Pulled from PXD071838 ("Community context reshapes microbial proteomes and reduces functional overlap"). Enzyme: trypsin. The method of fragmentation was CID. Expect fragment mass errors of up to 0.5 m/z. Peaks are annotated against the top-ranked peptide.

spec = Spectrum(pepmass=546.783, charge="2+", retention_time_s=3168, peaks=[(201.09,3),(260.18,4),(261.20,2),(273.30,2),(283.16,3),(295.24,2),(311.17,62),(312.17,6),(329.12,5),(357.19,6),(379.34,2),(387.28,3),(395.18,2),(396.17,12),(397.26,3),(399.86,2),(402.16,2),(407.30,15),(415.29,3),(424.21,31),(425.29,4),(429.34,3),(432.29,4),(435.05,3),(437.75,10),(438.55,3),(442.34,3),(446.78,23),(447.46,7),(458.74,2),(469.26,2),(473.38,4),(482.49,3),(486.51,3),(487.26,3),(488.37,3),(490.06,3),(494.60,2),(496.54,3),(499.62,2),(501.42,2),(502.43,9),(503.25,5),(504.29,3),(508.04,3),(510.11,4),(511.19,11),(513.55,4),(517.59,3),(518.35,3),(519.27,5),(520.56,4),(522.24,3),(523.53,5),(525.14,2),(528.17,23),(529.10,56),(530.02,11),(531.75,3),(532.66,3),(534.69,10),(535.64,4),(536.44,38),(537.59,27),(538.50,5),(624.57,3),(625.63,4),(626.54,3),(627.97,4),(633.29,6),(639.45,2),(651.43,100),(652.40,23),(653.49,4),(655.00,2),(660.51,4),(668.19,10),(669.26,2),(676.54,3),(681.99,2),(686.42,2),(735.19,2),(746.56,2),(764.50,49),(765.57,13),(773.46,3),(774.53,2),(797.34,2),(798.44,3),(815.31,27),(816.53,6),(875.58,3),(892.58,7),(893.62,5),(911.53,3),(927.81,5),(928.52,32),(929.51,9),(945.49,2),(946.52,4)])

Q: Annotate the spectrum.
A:
mz,ion
407.30,y3
536.44,y4
651.43,y5
764.50,y6
892.58,y7
446.78,y7(2+)
201.09,b2
442.34,b4
686.42,b6
311.17,b3-H2O
424.21,b4-H2O
928.52,b8-H2O
652.40,y5+i
765.57,y6+i
893.62,y7+i

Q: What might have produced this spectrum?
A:
1. EAQLDEFIK (prob. 99%)

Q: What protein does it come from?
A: ABC-type bacteriocin/lantibiotic exporter, contains an N-terminal double-glycine peptidase domain (SAMN02745229_01321, A0A1M5XTT3, Butyrivibrio fibrisolvens), residues 498 to 506.

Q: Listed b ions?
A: b2, b4 and b6.

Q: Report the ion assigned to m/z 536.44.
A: Peak at m/z 536.44, assigned y4: the last 4 residues (EFIK), charge 1+.

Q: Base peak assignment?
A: The peak at m/z 651.43 is y5: the last 5 residues (DEFIK), charge 1+.